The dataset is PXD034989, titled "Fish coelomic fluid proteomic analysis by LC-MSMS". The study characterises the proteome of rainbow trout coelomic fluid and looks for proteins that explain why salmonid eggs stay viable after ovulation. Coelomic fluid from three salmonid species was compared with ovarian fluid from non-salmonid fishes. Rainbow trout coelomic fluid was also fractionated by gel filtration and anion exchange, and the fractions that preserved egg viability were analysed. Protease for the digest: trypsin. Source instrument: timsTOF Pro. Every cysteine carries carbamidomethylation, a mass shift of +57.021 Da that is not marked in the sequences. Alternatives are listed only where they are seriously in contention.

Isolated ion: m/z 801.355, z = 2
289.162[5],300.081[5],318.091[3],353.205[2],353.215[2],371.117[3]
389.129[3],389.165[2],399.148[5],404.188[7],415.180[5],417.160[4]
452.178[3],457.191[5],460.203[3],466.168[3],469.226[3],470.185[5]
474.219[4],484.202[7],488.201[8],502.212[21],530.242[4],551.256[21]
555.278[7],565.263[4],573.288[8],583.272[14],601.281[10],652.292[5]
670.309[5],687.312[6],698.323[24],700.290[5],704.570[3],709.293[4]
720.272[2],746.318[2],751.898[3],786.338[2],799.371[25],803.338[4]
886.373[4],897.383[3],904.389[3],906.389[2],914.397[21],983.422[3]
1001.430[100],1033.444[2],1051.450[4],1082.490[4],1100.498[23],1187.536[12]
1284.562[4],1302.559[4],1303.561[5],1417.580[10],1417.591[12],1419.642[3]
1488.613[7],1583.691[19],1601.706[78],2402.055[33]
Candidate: LADDSVSDTFFDNR
How sure: secure
Alternatives: none
PTMs: none; Molecular formula: C68H100N18O27; Calculated mass: 1600.7005 Da; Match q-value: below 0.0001; Observed mass: 1600.695 Da; Order not shown by the fragments: N13-R14
Identified fragments: y2 (289.162), y3 (404.188), y4 (551.256), y5 (698.323), y6 (799.371), y7 (914.397), y8 (1001.430), y9 (1100.498), y10 (1187.536), y11 (1302.559), y12 (1417.591), y12²⁺ (709.293), y13 (1488.613), b4 (415.180), b5 (502.212), b6 (601.281), b8 (803.338), b9 (904.389), b10 (1051.450), y7-NH3 (897.383), y8-H2O (983.422), y9-H2O (1082.490), y11-H2O (1284.562), y12-H2O²⁺ (700.290), b5-H2O (484.202), b6-H2O (583.272), b7-H2O (670.309), b9-H2O (886.373), b10-H2O (1033.444), a5 (474.219), a6 (573.288), prec (1601.706), internal-DDS-H2O (300.081), internal-DDS (318.091), internal-ADDS (389.129), internal-DSVS (389.165), internal-DDSV (417.160), y11+i (1303.561)